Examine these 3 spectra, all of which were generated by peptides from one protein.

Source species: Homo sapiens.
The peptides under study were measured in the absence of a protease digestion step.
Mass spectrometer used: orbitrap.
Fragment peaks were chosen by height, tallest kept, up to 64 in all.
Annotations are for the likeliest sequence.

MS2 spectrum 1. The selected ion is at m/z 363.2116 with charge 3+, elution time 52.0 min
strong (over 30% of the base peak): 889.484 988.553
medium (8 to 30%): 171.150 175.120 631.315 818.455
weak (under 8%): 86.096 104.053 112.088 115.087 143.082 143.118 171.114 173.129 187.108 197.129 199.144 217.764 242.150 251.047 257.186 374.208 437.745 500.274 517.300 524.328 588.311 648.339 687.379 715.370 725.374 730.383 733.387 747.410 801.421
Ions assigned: 175.120 -> y1, 517.300 -> y3, 648.339 -> y4, 747.410 -> y5, 374.208 -> y5(2+), 889.484 -> y7, 988.553 -> y8, 199.144 -> b2, 500.274 -> y3-17, 631.315 -> y4-17, 730.383 -> y5-17, 801.421 -> y6-17, 171.150 -> a2, 115.087 -> int. AA-28, 143.082 -> int. AA, 143.118 -> int. VA-28, 171.114 -> int. VA, 242.150 -> int. VAA, 104.053 -> immonium M, 112.088 -> immonium R-17
ID: VVAAVMWRR, near certain, 99%

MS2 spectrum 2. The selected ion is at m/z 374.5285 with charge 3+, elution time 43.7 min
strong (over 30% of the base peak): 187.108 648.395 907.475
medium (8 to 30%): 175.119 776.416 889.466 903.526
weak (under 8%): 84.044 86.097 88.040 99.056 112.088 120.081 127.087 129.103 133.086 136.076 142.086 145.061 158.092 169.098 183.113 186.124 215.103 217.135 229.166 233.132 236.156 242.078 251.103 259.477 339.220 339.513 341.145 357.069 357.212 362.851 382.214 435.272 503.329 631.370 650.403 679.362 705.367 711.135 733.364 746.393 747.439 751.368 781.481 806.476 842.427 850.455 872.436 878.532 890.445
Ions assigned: 175.119 -> y1, 435.272 -> y3, 648.395 -> y5, 382.214 -> y6(2+), 850.455 -> y7, 907.475 -> y8, 215.103 -> b2, 158.092 -> y1-17, 631.370 -> y5-17, 746.393 -> y6-17, 889.466 -> y8-18, 890.445 -> y8-17, 341.145 -> b4-18, 88.040 -> a1, 187.108 -> a2, 145.061 -> int. GS, 86.097 -> immonium L/I, 112.088 -> immonium R-17, 120.081 -> immonium F
ID: DVGSDGRFLR, near certain, 99%

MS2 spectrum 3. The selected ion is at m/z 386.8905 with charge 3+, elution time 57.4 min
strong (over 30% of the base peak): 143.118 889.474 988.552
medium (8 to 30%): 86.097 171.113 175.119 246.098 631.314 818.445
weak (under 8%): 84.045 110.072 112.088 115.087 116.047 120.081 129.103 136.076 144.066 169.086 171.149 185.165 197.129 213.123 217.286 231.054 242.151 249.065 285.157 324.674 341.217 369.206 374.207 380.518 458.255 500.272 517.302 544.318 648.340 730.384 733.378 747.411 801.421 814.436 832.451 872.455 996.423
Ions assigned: 175.119 -> y1, 517.302 -> y3, 648.340 -> y4, 324.674 -> y4(2+), 747.411 -> y5, 374.207 -> y5(2+), 818.445 -> y6, 889.474 -> y7, 988.552 -> y8, 544.318 -> y9(2+), 171.113 -> b2, 341.217 -> b4, 500.272 -> y3-17, 631.314 -> y4-17, 730.384 -> y5-17, 801.421 -> y6-17, 872.455 -> y7-17, 143.118 -> a2, 242.151 -> int. VAA, 112.088 -> immonium R-17
ID: AVVAAVMWRR, near certain, 99%

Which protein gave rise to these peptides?
HLA class I histocompatibility antigen, A alpha chain (HLA-A, P04439).

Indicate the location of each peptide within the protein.
DVGSDGRFLR (126-135), AVVAAVMWRR (325-334), VVAAVMWRR (326-334).

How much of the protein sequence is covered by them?
5% of the sequence (20 out of 365 residues).